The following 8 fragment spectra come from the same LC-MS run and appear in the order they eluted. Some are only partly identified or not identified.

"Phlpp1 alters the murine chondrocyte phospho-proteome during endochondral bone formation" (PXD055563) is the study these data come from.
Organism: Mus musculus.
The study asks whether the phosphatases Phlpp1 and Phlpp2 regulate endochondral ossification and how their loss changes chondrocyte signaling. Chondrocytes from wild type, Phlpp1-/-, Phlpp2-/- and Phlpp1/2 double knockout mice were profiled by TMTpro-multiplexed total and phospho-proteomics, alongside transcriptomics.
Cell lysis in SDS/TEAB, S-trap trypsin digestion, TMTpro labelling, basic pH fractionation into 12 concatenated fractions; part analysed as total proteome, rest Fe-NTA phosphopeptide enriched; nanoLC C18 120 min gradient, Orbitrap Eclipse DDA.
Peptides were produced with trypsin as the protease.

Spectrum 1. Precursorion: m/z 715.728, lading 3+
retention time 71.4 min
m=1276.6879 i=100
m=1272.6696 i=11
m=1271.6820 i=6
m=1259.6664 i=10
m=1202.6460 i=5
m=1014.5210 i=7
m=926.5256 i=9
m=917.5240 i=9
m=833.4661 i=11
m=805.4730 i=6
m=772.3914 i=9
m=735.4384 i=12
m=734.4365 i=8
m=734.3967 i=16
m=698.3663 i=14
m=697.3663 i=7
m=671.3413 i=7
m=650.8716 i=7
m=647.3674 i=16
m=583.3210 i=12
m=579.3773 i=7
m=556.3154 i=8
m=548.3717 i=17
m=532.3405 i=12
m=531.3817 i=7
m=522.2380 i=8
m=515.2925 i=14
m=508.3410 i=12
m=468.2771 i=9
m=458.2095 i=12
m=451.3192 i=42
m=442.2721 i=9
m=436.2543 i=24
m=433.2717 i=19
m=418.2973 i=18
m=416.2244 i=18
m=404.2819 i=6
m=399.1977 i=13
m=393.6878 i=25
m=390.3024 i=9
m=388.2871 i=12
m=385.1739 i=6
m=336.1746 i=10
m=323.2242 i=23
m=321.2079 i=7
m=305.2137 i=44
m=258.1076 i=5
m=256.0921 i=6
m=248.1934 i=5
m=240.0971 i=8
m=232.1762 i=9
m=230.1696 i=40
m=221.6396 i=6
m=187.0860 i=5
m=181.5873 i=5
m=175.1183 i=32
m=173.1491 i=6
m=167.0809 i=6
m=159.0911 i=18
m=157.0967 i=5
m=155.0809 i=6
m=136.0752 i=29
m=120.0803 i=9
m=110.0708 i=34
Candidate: [+304.2071]-QVDSVN[+0.9840]GTLPSYQK[+304.2071] - fairly confident, 90%
Peak annotations:
m=1276.6879 i=100 (unknown)
m=1272.6696 i=11 (unknown)
m=1271.6820 i=6 (unknown)
m=1259.6664 i=10 (unknown)
m=1202.6460 i=5 (unknown)
m=1014.5210 i=7 (unknown)
m=926.5256 i=9 (y5)
m=917.5240 i=9 (unknown)
m=833.4661 i=11 (b5)
m=805.4730 i=6 (a5)
m=772.3914 i=9 (unknown)
m=735.4384 i=12 (unknown)
m=734.4365 i=8 (unknown)
m=734.3967 i=16 (b4)
m=698.3663 i=14 (unknown)
m=697.3663 i=7 (unknown)
m=671.3413 i=7 (unknown)
m=650.8716 i=7 (unknown)
m=647.3674 i=16 (b3)
m=583.3210 i=12 (unknown)
m=579.3773 i=7 (y2)
m=556.3154 i=8 (unknown)
m=548.3717 i=17 (unknown)
m=532.3405 i=12 (b2)
m=531.3817 i=7 (unknown)
m=522.2380 i=8 (unknown)
m=515.2925 i=14 (unknown)
m=508.3410 i=12 (unknown)
m=468.2771 i=9 (unknown)
m=458.2095 i=12 (unknown)
m=451.3192 i=42 (y1)
m=442.2721 i=9 (unknown)
m=436.2543 i=24 (unknown)
m=433.2717 i=19 (b1)
m=418.2973 i=18 (unknown)
m=416.2244 i=18 (unknown)
m=404.2819 i=6 (unknown)
m=399.1977 i=13 (unknown)
m=393.6878 i=25 (unknown)
m=390.3024 i=9 (unknown)
m=388.2871 i=12 (unknown)
m=385.1739 i=6 (unknown)
m=336.1746 i=10 (unknown)
m=323.2242 i=23 (unknown)
m=321.2079 i=7 (unknown)
m=305.2137 i=44 (tag ion)
m=258.1076 i=5 (unknown)
m=256.0921 i=6 (unknown)
m=248.1934 i=5 (unknown)
m=240.0971 i=8 (unknown)
m=232.1762 i=9 (unknown)
m=230.1696 i=40 (unknown)
m=221.6396 i=6 (unknown)
m=187.0860 i=5 (unknown)
m=181.5873 i=5 (unknown)
m=175.1183 i=32 (unknown)
m=173.1491 i=6 (unknown)
m=167.0809 i=6 (unknown)
m=159.0911 i=18 (unknown)
m=157.0967 i=5 (unknown)
m=155.0809 i=6 (unknown)
m=136.0752 i=29 (imm Y)
m=120.0803 i=9 (unknown)
m=110.0708 i=34 (unknown)

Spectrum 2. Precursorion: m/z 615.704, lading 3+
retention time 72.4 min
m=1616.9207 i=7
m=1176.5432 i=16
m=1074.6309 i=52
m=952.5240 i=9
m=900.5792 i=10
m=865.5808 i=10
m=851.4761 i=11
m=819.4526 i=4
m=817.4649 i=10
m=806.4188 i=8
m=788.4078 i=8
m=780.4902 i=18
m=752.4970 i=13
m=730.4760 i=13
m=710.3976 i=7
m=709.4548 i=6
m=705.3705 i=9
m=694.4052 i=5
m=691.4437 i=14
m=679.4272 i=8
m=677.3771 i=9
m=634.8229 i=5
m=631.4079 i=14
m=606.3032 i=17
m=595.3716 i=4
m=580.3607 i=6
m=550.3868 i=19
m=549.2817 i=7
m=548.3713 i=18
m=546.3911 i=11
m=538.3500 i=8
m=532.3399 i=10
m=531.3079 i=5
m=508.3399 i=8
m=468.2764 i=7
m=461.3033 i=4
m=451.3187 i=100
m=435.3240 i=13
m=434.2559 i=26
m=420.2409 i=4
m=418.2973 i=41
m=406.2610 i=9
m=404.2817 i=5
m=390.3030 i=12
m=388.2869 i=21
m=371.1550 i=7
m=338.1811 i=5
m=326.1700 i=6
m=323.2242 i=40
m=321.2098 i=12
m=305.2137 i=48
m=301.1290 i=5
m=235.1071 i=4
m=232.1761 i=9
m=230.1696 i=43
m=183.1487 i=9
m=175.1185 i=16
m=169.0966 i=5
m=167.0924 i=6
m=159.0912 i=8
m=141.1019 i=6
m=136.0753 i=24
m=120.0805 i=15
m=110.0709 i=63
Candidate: LK[+304.2071]YALTGDEVK[+304.2071] - confident, 99%
Peak annotations:
m=1616.9207 i=7 (unknown)
m=1176.5432 i=16 (unknown)
m=1074.6309 i=52 (unknown)
m=952.5240 i=9 (y6)
m=900.5792 i=10 (unknown)
m=865.5808 i=10 (unknown)
m=851.4761 i=11 (y5)
m=819.4526 i=4 (unknown)
m=817.4649 i=10 (unknown)
m=806.4188 i=8 (unknown)
m=788.4078 i=8 (unknown)
m=780.4902 i=18 (b4)
m=752.4970 i=13 (a4)
m=730.4760 i=13 (unknown)
m=710.3976 i=7 (unknown)
m=709.4548 i=6 (b3)
m=705.3705 i=9 (unknown)
m=694.4052 i=5 (unknown)
m=691.4437 i=14 (b3-H2O)
m=679.4272 i=8 (y3)
m=677.3771 i=9 (unknown)
m=634.8229 i=5 (unknown)
m=631.4079 i=14 (unknown)
m=606.3032 i=17 (unknown)
m=595.3716 i=4 (unknown)
m=580.3607 i=6 (unknown)
m=550.3868 i=19 (y2)
m=549.2817 i=7 (unknown)
m=548.3713 i=18 (unknown)
m=546.3911 i=11 (b2)
m=538.3500 i=8 (unknown)
m=532.3399 i=10 (unknown)
m=531.3079 i=5 (unknown)
m=508.3399 i=8 (unknown)
m=468.2764 i=7 (unknown)
m=461.3033 i=4 (unknown)
m=451.3187 i=100 (y1)
m=435.3240 i=13 (unknown)
m=434.2559 i=26 (unknown)
m=420.2409 i=4 (unknown)
m=418.2973 i=41 (unknown)
m=406.2610 i=9 (unknown)
m=404.2817 i=5 (unknown)
m=390.3030 i=12 (unknown)
m=388.2869 i=21 (unknown)
m=371.1550 i=7 (unknown)
m=338.1811 i=5 (unknown)
m=326.1700 i=6 (unknown)
m=323.2242 i=40 (unknown)
m=321.2098 i=12 (unknown)
m=305.2137 i=48 (tag ion)
m=301.1290 i=5 (unknown)
m=235.1071 i=4 (unknown)
m=232.1761 i=9 (unknown)
m=230.1696 i=43 (unknown)
m=183.1487 i=9 (unknown)
m=175.1185 i=16 (unknown)
m=169.0966 i=5 (unknown)
m=167.0924 i=6 (unknown)
m=159.0912 i=8 (unknown)
m=141.1019 i=6 (unknown)
m=136.0753 i=24 (imm Y)
m=120.0805 i=15 (unknown)
m=110.0709 i=63 (unknown)

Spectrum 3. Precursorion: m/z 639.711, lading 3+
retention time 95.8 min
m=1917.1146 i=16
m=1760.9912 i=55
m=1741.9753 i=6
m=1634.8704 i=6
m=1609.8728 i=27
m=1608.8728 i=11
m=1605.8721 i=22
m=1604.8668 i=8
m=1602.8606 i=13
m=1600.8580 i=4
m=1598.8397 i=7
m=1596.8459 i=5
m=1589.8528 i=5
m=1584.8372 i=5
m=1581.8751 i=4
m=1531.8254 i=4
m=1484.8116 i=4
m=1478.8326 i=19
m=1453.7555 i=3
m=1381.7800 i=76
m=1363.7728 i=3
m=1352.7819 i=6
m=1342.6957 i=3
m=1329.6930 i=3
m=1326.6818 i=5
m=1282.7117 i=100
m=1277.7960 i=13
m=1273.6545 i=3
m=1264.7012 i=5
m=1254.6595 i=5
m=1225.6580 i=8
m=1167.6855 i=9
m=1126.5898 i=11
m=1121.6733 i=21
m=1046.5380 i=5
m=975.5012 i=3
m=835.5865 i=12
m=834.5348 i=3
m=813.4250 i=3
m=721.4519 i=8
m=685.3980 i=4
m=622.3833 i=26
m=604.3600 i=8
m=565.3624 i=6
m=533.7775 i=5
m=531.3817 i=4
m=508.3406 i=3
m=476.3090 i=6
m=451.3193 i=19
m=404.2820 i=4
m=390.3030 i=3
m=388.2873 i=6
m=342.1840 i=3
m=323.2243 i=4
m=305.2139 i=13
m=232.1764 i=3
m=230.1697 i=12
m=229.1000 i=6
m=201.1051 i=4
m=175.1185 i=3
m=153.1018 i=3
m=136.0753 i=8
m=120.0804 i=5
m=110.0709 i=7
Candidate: [+304.2071]-LLLSSETPIEGK[+304.2071] + a sodium ion in place of a proton (+21.982 Da) (site open) - doubtful, 20% or [+304.2071]-FGGPGARARYQK[+304.2071] as its M+1 isotope - doubtful, 15%
More than one peptide fits the precursor and some of the fragments.
Peak annotations for the leading candidate:
m=1917.1146 i=16 (prec)
m=1760.9912 i=55 (unknown)
m=1741.9753 i=6 (unknown)
m=1634.8704 i=6 (unknown)
m=1609.8728 i=27 (unknown)
m=1608.8728 i=11 (unknown)
m=1605.8721 i=22 (unknown)
m=1604.8668 i=8 (unknown)
m=1602.8606 i=13 (unknown)
m=1600.8580 i=4 (unknown)
m=1598.8397 i=7 (unknown)
m=1596.8459 i=5 (unknown)
m=1589.8528 i=5 (unknown)
m=1584.8372 i=5 (unknown)
m=1581.8751 i=4 (unknown)
m=1531.8254 i=4 (unknown)
m=1484.8116 i=4 (unknown)
m=1478.8326 i=19 (unknown)
m=1453.7555 i=3 (unknown)
m=1381.7800 i=76 (unknown)
m=1363.7728 i=3 (unknown)
m=1352.7819 i=6 (unknown)
m=1342.6957 i=3 (unknown)
m=1329.6930 i=3 (unknown)
m=1326.6818 i=5 (unknown)
m=1282.7117 i=100 (unknown)
m=1277.7960 i=13 (unknown)
m=1273.6545 i=3 (y9)
m=1264.7012 i=5 (unknown)
m=1254.6595 i=5 (unknown)
m=1225.6580 i=8 (unknown)
m=1167.6855 i=9 (unknown)
m=1126.5898 i=11 (unknown)
m=1121.6733 i=21 (unknown)
m=1046.5380 i=5 (unknown)
m=975.5012 i=3 (unknown)
m=835.5865 i=12 (unknown)
m=834.5348 i=3 (unknown)
m=813.4250 i=3 (unknown)
m=721.4519 i=8 (unknown)
m=685.3980 i=4 (unknown)
m=622.3833 i=26 (unknown)
m=604.3600 i=8 (unknown)
m=565.3624 i=6 (unknown)
m=533.7775 i=5 (unknown)
m=531.3817 i=4 (b2)
m=508.3406 i=3 (y2)
m=476.3090 i=6 (unknown)
m=451.3193 i=19 (y1)
m=404.2820 i=4 (unknown)
m=390.3030 i=3 (a1)
m=388.2873 i=6 (unknown)
m=342.1840 i=3 (unknown)
m=323.2243 i=4 (unknown)
m=305.2139 i=13 (tag ion)
m=232.1764 i=3 (unknown)
m=230.1697 i=12 (unknown)
m=229.1000 i=6 (unknown)
m=201.1051 i=4 (unknown)
m=175.1185 i=3 (unknown)
m=153.1018 i=3 (unknown)
m=136.0753 i=8 (unknown)
m=120.0804 i=5 (unknown)
m=110.0709 i=7 (unknown)

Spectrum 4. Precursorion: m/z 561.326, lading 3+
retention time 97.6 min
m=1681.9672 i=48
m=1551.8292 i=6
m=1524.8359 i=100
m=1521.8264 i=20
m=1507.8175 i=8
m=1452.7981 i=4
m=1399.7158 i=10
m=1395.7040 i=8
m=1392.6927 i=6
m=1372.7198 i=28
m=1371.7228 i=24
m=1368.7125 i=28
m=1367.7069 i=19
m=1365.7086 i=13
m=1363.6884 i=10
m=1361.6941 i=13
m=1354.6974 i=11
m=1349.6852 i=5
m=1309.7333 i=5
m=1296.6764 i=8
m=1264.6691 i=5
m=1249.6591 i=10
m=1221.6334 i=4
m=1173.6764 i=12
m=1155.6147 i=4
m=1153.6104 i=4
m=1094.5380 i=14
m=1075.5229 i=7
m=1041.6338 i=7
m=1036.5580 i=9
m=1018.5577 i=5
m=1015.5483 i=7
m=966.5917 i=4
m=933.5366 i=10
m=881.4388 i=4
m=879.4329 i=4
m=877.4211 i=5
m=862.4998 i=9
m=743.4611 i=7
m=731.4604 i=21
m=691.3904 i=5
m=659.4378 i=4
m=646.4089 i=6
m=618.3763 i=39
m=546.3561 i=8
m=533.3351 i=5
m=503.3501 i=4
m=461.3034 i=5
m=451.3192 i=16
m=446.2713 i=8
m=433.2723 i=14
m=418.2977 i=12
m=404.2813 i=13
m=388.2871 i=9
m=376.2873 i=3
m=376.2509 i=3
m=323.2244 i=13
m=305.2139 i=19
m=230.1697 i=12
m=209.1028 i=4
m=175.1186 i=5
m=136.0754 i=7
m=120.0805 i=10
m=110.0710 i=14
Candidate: none found

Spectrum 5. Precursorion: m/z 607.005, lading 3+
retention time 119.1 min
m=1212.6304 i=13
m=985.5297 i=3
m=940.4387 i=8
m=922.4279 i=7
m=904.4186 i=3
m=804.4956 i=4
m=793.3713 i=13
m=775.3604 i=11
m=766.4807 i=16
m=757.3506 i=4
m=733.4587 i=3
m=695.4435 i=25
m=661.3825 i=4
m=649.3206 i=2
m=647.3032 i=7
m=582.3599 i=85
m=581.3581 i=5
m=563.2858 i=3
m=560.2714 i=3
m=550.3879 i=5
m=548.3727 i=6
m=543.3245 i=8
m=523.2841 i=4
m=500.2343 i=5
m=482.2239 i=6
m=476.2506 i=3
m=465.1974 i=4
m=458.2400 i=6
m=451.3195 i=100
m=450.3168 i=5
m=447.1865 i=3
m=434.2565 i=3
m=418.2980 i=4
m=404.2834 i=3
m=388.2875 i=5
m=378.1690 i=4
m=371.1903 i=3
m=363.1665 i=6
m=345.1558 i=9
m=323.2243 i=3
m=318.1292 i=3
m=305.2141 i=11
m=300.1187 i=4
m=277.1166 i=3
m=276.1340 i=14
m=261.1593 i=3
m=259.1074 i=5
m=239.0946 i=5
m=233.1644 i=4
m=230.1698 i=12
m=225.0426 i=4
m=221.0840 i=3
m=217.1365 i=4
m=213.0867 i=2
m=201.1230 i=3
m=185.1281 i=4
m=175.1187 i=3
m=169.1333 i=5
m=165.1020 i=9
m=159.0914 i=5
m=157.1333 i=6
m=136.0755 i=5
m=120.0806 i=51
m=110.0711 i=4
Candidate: FQSISTEFLALMK[+304.2071] - confident, 99%
Protein: Cytoplasmic dynein 1 heavy chain 1 (Dync1h1, Q9JHU4)
Peak annotations:
m=1212.6304 i=13 (unknown)
m=985.5297 i=3 (unknown)
m=940.4387 i=8 (b8)
m=922.4279 i=7 (b8-H2O)
m=904.4186 i=3 (unknown)
m=804.4956 i=4 (unknown)
m=793.3713 i=13 (b7)
m=775.3604 i=11 (b7-H2O)
m=766.4807 i=16 (y4)
m=757.3506 i=4 (unknown)
m=733.4587 i=3 (unknown)
m=695.4435 i=25 (y3)
m=661.3825 i=4 (unknown)
m=649.3206 i=2 (unknown)
m=647.3032 i=7 (b6-NH3)
m=582.3599 i=85 (y2)
m=581.3581 i=5 (unknown)
m=563.2858 i=3 (b5)
m=560.2714 i=3 (unknown)
m=550.3879 i=5 (unknown)
m=548.3727 i=6 (unknown)
m=543.3245 i=8 (unknown)
m=523.2841 i=4 (unknown)
m=500.2343 i=5 (unknown)
m=482.2239 i=6 (unknown)
m=476.2506 i=3 (b4)
m=465.1974 i=4 (STEF internal)
m=458.2400 i=6 (b4-H2O)
m=451.3195 i=100 (y1)
m=450.3168 i=5 (unknown)
m=447.1865 i=3 (unknown)
m=434.2565 i=3 (unknown)
m=418.2980 i=4 (unknown)
m=404.2834 i=3 (unknown)
m=388.2875 i=5 (unknown)
m=378.1690 i=4 (unknown)
m=371.1903 i=3 (unknown)
m=363.1665 i=6 (b3)
m=345.1558 i=9 (b3-H2O)
m=323.2243 i=3 (unknown)
m=318.1292 i=3 (STE internal)
m=305.2141 i=11 (tag ion)
m=300.1187 i=4 (STE-H2O internal)
m=277.1166 i=3 (EF internal)
m=276.1340 i=14 (b2)
m=261.1593 i=3 (FL internal)
m=259.1074 i=5 (b2-NH3)
m=239.0946 i=5 (unknown)
m=233.1644 i=4 (FL-CO internal)
m=230.1698 i=12 (unknown)
m=225.0426 i=4 (unknown)
m=221.0840 i=3 (unknown)
m=217.1365 i=4 (unknown)
m=213.0867 i=2 (unknown)
m=201.1230 i=3 (SI internal)
m=185.1281 i=4 (LA internal)
m=175.1187 i=3 (unknown)
m=169.1333 i=5 (unknown)
m=165.1020 i=9 (unknown)
m=159.0914 i=5 (unknown)
m=157.1333 i=6 (LA-CO internal)
m=136.0755 i=5 (unknown)
m=120.0806 i=51 (imm F)
m=110.0711 i=4 (unknown)

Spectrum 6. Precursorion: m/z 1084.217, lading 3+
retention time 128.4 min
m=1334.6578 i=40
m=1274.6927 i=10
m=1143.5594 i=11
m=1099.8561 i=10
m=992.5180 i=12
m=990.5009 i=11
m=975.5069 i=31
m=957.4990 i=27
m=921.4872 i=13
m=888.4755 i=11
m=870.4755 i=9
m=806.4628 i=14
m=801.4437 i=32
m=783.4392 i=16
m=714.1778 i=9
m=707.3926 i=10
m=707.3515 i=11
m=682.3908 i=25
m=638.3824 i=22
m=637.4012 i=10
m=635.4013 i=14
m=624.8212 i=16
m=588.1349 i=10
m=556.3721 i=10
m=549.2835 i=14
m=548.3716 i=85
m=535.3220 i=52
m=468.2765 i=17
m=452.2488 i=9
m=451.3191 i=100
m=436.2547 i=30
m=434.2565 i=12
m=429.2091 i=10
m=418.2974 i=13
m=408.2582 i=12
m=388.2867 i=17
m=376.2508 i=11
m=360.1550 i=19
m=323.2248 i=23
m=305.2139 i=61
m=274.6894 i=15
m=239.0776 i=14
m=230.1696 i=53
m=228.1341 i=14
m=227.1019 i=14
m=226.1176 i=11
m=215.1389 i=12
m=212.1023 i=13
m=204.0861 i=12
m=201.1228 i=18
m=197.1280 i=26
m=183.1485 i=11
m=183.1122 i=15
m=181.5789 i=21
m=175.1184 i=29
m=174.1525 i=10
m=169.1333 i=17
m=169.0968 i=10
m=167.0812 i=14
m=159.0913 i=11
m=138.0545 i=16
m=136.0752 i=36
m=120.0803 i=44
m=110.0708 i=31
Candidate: [+304.2071]-YGLYSSPFDPVLFDLEM[+15.9949]SGSSWK[+304.2071] as its M+1 isotope - leaning, 80% or [+304.2071]-YGLYSSPFDP[+15.9949]VLFDLEMSGSSWK[+304.2071] as its M+1 isotope - doubtful, 5%
Too few site-determining ions to place the modification firmly.
Protein: Dual E2 ubiquitin-conjugating enzyme/E3 ubiquitin-protein ligase BIRC6 (Birc6, O88738)
Peak annotations for the leading candidate:
m=1334.6578 i=40 (b9)
m=1274.6927 i=10 (unknown)
m=1143.5594 i=11 (unknown)
m=1099.8561 i=10 (unknown)
m=992.5180 i=12 (unknown)
m=990.5009 i=11 (unknown)
m=975.5069 i=31 (b6)
m=957.4990 i=27 (b6-H2O)
m=921.4872 i=13 (unknown)
m=888.4755 i=11 (b5)
m=870.4755 i=9 (unknown)
m=806.4628 i=14 (unknown)
m=801.4437 i=32 (b4)
m=783.4392 i=16 (b4-H2O)
m=714.1778 i=9 (unknown)
m=707.3926 i=10 (unknown)
m=707.3515 i=11 (unknown)
m=682.3908 i=25 (unknown)
m=638.3824 i=22 (b3)
m=637.4012 i=10 (y2)
m=635.4013 i=14 (unknown)
m=624.8212 i=16 (unknown)
m=588.1349 i=10 (unknown)
m=556.3721 i=10 (unknown)
m=549.2835 i=14 (unknown)
m=548.3716 i=85 (unknown)
m=535.3220 i=52 (unknown)
m=468.2765 i=17 (b1)
m=452.2488 i=9 (unknown)
m=451.3191 i=100 (y1)
m=436.2547 i=30 (unknown)
m=434.2565 i=12 (unknown)
m=429.2091 i=10 (unknown)
m=418.2974 i=13 (unknown)
m=408.2582 i=12 (unknown)
m=388.2867 i=17 (unknown)
m=376.2508 i=11 (unknown)
m=360.1550 i=19 (PFD internal)
m=323.2248 i=23 (unknown)
m=305.2139 i=61 (tag ion)
m=274.6894 i=15 (unknown)
m=239.0776 i=14 (unknown)
m=230.1696 i=53 (unknown)
m=228.1341 i=14 (unknown)
m=227.1019 i=14 (unknown)
m=226.1176 i=11 (unknown)
m=215.1389 i=12 (unknown)
m=212.1023 i=13 (unknown)
m=204.0861 i=12 (unknown)
m=201.1228 i=18 (unknown)
m=197.1280 i=26 (unknown)
m=183.1485 i=11 (unknown)
m=183.1122 i=15 (unknown)
m=181.5789 i=21 (unknown)
m=175.1184 i=29 (unknown)
m=174.1525 i=10 (unknown)
m=169.1333 i=17 (unknown)
m=169.0968 i=10 (unknown)
m=167.0812 i=14 (unknown)
m=159.0913 i=11 (imm W)
m=138.0545 i=16 (unknown)
m=136.0752 i=36 (imm Y)
m=120.0803 i=44 (imm F)
m=110.0708 i=31 (unknown)

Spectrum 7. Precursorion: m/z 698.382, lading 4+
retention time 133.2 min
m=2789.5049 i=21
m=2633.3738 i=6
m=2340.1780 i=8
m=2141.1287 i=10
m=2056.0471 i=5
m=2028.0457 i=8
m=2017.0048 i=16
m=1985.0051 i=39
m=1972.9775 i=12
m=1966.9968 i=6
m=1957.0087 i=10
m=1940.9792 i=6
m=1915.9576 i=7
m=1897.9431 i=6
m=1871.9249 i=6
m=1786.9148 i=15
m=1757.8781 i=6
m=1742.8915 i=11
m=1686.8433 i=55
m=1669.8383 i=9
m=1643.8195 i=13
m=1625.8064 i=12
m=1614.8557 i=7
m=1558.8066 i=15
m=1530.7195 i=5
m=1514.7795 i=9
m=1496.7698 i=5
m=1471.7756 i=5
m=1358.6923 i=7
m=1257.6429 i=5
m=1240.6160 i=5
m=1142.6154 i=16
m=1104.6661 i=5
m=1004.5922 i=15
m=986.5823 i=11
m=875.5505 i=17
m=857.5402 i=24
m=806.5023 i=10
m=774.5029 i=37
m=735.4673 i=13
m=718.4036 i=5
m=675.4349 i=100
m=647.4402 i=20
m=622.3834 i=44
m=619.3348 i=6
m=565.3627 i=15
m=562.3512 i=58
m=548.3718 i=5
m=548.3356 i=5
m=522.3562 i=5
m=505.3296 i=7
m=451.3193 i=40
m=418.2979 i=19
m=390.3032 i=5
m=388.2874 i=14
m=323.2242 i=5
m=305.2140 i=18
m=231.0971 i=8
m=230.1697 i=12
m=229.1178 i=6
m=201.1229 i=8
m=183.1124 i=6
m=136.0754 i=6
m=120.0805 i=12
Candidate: [+304.2071]-ISGLVTEVESLTDAVQALGNK[+304.2071] with a calcium ion in place of two protons (+37.947 Da); the site is not settled - fairly confident, 90%
Protein: Isoform 2 of Inhibitor of nuclear factor kappa-B kinase-interacting protein (Ikbip, Q9DBZ1-2)
Peak annotations:
m=2789.5049 i=21 (unknown)
m=2633.3738 i=6 (unknown)
m=2340.1780 i=8 (b20)
m=2141.1287 i=10 (unknown)
m=2056.0471 i=5 (b17)
m=2028.0457 i=8 (a17)
m=2017.0048 i=16 (y16)
m=1985.0051 i=39 (b16)
m=1972.9775 i=12 (unknown)
m=1966.9968 i=6 (b16-H2O)
m=1957.0087 i=10 (a16)
m=1940.9792 i=6 (unknown)
m=1915.9576 i=7 (y15)
m=1897.9431 i=6 (y15-H2O)
m=1871.9249 i=6 (unknown)
m=1786.9148 i=15 (y14)
m=1757.8781 i=6 (b14)
m=1742.8915 i=11 (unknown)
m=1686.8433 i=55 (b13)
m=1669.8383 i=9 (y13-H2O)
m=1643.8195 i=13 (unknown)
m=1625.8064 i=12 (unknown)
m=1614.8557 i=7 (unknown)
m=1558.8066 i=15 (y12)
m=1530.7195 i=5 (unknown)
m=1514.7795 i=9 (unknown)
m=1496.7698 i=5 (unknown)
m=1471.7756 i=5 (y11)
m=1358.6923 i=7 (y10)
m=1257.6429 i=5 (y9)
m=1240.6160 i=5 (y9-NH3)
m=1142.6154 i=16 (unknown)
m=1104.6661 i=5 (y8)
m=1004.5922 i=15 (b7)
m=986.5823 i=11 (b7-H2O)
m=875.5505 i=17 (b6)
m=857.5402 i=24 (b6-H2O)
m=806.5023 i=10 (y5)
m=774.5029 i=37 (b5)
m=735.4673 i=13 (y4)
m=718.4036 i=5 (unknown)
m=675.4349 i=100 (b4)
m=647.4402 i=20 (a4)
m=622.3834 i=44 (y3)
m=619.3348 i=6 (unknown)
m=565.3627 i=15 (y2)
m=562.3512 i=58 (b3)
m=548.3718 i=5 (unknown)
m=548.3356 i=5 (y2-NH3)
m=522.3562 i=5 (unknown)
m=505.3296 i=7 (b2)
m=451.3193 i=40 (y1)
m=418.2979 i=19 (b1)
m=390.3032 i=5 (a1)
m=388.2874 i=14 (unknown)
m=323.2242 i=5 (unknown)
m=305.2140 i=18 (tag ion)
m=231.0971 i=8 (TE internal)
m=230.1697 i=12 (unknown)
m=229.1178 i=6 (EV internal)
m=201.1229 i=8 (VT internal)
m=183.1124 i=6 (VT-H2O internal)
m=136.0754 i=6 (unknown)
m=120.0805 i=12 (unknown)

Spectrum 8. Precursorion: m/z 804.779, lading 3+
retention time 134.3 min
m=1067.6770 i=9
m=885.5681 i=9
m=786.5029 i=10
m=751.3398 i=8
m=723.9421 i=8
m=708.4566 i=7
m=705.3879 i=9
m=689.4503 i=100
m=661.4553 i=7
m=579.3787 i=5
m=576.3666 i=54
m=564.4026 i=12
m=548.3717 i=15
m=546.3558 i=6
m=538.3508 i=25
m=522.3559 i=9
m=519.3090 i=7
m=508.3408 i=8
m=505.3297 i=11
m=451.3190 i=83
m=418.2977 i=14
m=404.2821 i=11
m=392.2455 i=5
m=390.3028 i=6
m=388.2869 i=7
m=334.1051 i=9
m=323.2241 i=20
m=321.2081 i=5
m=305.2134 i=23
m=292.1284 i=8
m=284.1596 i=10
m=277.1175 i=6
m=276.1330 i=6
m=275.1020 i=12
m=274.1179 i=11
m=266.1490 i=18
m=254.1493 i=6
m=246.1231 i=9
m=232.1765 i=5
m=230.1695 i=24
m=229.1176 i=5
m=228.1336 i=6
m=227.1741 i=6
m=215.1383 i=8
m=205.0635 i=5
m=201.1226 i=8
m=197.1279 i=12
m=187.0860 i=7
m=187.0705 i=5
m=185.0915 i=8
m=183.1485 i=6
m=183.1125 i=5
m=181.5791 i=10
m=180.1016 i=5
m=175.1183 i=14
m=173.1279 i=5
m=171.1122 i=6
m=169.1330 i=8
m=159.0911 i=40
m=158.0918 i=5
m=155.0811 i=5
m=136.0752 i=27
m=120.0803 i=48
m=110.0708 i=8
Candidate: [+304.2071]-SLAIPVSLLM[+15.9949]GELFQISWS as its M+1 isotope - fairly confident, 85%
Protein: Lysosomal alpha-glucosidase (Gaa, P70699)
Peak annotations:
m=1067.6770 i=9 (b8-H2O)
m=885.5681 i=9 (b6)
m=786.5029 i=10 (b5)
m=751.3398 i=8 (unknown)
m=723.9421 i=8 (unknown)
m=708.4566 i=7 (unknown)
m=705.3879 i=9 (unknown)
m=689.4503 i=100 (b4)
m=661.4553 i=7 (a4)
m=579.3787 i=5 (unknown)
m=576.3666 i=54 (b3)
m=564.4026 i=12 (unknown)
m=548.3717 i=15 (a3)
m=546.3558 i=6 (unknown)
m=538.3508 i=25 (unknown)
m=522.3559 i=9 (unknown)
m=519.3090 i=7 (unknown)
m=508.3408 i=8 (unknown)
m=505.3297 i=11 (b2)
m=451.3190 i=83 (unknown)
m=418.2977 i=14 (unknown)
m=404.2821 i=11 (unknown)
m=392.2455 i=5 (b1)
m=390.3028 i=6 (unknown)
m=388.2869 i=7 (unknown)
m=334.1051 i=9 (M[+15.9949]GE internal)
m=323.2241 i=20 (unknown)
m=321.2081 i=5 (unknown)
m=305.2134 i=23 (tag ion)
m=292.1284 i=8 (y2)
m=284.1596 i=10 (PVS internal)
m=277.1175 i=6 (unknown)
m=276.1330 i=6 (unknown)
m=275.1020 i=12 (unknown)
m=274.1179 i=11 (y2-H2O)
m=266.1490 i=18 (PVS-H2O internal)
m=254.1493 i=6 (unknown)
m=246.1231 i=9 (unknown)
m=232.1765 i=5 (unknown)
m=230.1695 i=24 (unknown)
m=229.1176 i=5 (unknown)
m=228.1336 i=6 (unknown)
m=227.1741 i=6 (unknown)
m=215.1383 i=8 (unknown)
m=205.0635 i=5 (unknown)
m=201.1226 i=8 (unknown)
m=197.1279 i=12 (unknown)
m=187.0860 i=7 (unknown)
m=187.0705 i=5 (unknown)
m=185.0915 i=8 (unknown)
m=183.1485 i=6 (unknown)
m=183.1125 i=5 (unknown)
m=181.5791 i=10 (unknown)
m=180.1016 i=5 (unknown)
m=175.1183 i=14 (unknown)
m=173.1279 i=5 (unknown)
m=171.1122 i=6 (unknown)
m=169.1330 i=8 (unknown)
m=159.0911 i=40 (imm W)
m=158.0918 i=5 (unknown)
m=155.0811 i=5 (unknown)
m=136.0752 i=27 (unknown)
m=120.0803 i=48 (imm F)
m=110.0708 i=8 (unknown)